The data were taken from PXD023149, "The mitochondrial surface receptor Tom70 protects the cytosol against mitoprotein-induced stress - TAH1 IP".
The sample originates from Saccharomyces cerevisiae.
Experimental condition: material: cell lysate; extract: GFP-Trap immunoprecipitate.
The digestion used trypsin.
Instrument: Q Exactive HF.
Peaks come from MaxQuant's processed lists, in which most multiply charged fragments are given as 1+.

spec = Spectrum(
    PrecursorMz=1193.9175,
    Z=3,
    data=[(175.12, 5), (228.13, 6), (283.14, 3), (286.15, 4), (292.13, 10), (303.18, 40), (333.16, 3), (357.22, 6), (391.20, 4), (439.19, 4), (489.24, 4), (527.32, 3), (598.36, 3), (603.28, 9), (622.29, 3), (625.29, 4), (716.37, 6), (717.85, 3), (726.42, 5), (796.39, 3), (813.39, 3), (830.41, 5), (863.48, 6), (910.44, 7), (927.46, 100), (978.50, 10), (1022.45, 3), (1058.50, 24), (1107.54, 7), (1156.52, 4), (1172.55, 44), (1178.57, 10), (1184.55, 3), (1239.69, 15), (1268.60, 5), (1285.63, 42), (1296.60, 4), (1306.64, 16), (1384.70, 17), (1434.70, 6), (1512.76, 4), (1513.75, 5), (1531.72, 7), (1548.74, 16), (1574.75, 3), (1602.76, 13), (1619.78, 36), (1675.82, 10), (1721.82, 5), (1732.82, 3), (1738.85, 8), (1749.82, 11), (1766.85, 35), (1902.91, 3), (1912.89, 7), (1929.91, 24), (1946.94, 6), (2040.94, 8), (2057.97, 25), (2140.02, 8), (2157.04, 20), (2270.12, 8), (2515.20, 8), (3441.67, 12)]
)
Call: unknown
Precursor neutral mass: 3578.731 Da